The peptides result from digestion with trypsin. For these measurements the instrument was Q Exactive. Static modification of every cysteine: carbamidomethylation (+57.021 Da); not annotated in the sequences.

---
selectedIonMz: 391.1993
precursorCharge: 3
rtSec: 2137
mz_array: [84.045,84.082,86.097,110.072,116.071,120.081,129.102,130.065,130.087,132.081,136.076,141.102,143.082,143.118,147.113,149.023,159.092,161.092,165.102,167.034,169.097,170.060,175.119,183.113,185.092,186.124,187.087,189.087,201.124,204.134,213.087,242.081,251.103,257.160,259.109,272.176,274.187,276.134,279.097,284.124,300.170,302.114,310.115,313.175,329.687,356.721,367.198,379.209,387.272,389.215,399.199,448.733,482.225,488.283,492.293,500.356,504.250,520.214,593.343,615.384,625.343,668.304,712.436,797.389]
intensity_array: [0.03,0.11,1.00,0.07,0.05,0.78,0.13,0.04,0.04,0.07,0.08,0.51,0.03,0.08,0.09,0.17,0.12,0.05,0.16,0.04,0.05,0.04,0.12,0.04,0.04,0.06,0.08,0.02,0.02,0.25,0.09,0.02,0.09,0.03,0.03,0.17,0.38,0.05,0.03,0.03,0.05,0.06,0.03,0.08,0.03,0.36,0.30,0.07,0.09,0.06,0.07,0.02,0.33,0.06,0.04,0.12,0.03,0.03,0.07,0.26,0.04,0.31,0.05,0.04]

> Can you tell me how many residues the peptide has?
10 residues long.

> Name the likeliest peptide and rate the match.
FQVGDHVDVR - 99%

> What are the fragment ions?
84.045 (Imm-Q-NH3), 110.072 (Imm-H), 120.081 (Imm-F), 175.119 (y1), 257.160 (y2-NH3), 259.109 (b2-NH3), 274.187 (y2), 276.134 (b2), 310.115 (GDH internal), 313.175 (y5++), 389.215 (y3), 399.199 (y7++), 448.733 (y8++), 488.283 (y4), 504.250 (y9-NH3++), 625.343 (y5), 797.389 (y7)